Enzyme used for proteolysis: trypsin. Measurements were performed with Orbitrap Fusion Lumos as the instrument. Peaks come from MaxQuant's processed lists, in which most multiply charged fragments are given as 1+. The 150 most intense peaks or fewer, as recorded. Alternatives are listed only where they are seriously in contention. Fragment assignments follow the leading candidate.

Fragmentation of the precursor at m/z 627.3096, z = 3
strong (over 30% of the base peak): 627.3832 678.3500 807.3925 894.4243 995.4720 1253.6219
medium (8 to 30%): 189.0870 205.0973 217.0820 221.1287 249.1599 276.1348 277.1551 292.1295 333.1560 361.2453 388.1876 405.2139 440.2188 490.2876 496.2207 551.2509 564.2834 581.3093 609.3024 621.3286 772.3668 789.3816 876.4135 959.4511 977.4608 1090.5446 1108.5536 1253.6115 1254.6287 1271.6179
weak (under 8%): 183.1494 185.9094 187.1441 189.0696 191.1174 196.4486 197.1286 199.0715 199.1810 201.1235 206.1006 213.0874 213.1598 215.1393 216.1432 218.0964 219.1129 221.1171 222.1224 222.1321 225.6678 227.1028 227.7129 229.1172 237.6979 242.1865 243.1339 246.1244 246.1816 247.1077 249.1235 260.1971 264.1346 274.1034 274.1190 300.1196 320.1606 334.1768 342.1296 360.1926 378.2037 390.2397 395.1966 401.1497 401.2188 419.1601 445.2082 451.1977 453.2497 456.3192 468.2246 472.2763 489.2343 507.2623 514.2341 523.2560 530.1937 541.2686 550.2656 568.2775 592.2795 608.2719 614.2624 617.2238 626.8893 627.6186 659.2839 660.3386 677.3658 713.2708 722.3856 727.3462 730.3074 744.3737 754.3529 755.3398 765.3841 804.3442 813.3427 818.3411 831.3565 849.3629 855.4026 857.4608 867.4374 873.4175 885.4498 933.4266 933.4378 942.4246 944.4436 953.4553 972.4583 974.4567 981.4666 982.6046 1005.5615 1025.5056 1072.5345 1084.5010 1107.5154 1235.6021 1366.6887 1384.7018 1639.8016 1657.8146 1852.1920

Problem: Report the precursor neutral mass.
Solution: 1878.907 Da, i.e. (m/z − 1.00728) × 3.

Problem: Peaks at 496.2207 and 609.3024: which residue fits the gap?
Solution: Delta = 113.0817; match: leucine or isoleucine (L/I) (residue mass 113.0841).

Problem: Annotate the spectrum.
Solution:
260.1971	y(2)
361.2453	y(3)
490.2876	y(4)
621.3286	y(5)
678.3500	y(6)
807.3925	y(7)
894.4243	y(8)
995.4720	y(9)
1108.5536	y(10)
1271.6179	y(11)
1384.7018	y(12)
205.0973	b(2)
333.1560	b(3)
496.2207	b(4)
609.3024	b(5)
772.3668	b(6)
885.4498	b(7)
242.1865	y(2)-H2O
472.2763	y(4)-H2O
660.3386	y(6)-H2O
789.3816	y(7)-H2O
395.1966	y(7)-H2O++
876.4135	y(8)-H2O
977.4608	y(9)-H2O
489.2343	y(9)-H2O++
1090.5446	y(10)-H2O
1253.6115	y(11)-H2O
1366.6887	y(12)-H2O
765.3841	y(13)-H2O++
1657.8146	y(14)-H2O
592.2795	b(5)-NH3
754.3529	b(6)-H2O
755.3398	b(6)-NH3
867.4374	b(7)-H2O
468.2246	a(4)
581.3093	a(5)
744.3737	a(6)
857.4608	a(7)
187.1441	int(LT-CO)
189.0696	int(GM)
189.0870	int(TS)
197.1286	int(LT-H2O)
199.0715	int(SE-H2O)
215.1393	int(LT)
217.0820	int(SE)
249.1599	int(YL-CO)
264.1346	int(QY-CO)
274.1034	int(SEG)
276.1348	int(FQ)
277.1551	int(YL)
292.1295	int(QY)
360.1926	int(YLT-H2O)
378.2037	int(YLT)
390.2397	int(LYL)
405.2139	int(QYL)
419.1601	int(GMET)
440.2188	int(YLY)
568.2775	int(QYLY)
206.1006	b(2) isotope
216.1432	int(LT) isotope

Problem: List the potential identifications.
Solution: GFQYLYLTSEGMETLK (very high)

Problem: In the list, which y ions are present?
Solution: y2, y3, y4, y5, y6, y7, y8, y9, y10, y11 and y12.